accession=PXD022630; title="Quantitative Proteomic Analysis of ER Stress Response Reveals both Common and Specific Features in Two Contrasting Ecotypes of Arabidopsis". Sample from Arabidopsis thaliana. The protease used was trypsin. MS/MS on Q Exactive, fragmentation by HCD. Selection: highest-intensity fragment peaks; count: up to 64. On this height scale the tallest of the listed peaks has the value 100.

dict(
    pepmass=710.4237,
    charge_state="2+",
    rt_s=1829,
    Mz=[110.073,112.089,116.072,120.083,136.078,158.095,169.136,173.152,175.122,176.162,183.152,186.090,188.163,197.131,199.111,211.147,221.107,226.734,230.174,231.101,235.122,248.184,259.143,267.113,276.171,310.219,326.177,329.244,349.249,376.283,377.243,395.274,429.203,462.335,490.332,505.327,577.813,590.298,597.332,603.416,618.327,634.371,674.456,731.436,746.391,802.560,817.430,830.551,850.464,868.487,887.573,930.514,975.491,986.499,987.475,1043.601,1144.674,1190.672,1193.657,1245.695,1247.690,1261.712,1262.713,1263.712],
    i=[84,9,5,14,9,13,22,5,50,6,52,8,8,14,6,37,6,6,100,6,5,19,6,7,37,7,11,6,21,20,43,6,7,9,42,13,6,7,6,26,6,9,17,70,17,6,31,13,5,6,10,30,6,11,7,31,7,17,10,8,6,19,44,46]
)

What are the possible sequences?
[+229.1629]-FLIAGVGQETR - 99%

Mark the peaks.
cleaved tag at 230.174, y1 at 175.122, b1 at 377.243, b2 at 490.332, y2 at 276.171, y8 at 817.430, y10 at 1043.601, y9 at 930.514, b3 at 603.416, a1 at 349.249, b4 at 674.456, y7 at 746.391, imm(F) at 120.083, y1-17 at 158.095, b6 at 830.551, b7 at 887.573, a2 at 462.335, imm(R-17) at 112.089, int GQ at 186.090, b9 at 1144.674, y5 at 590.298, y2-17 at 259.143, int ET at 231.101, a6 at 802.560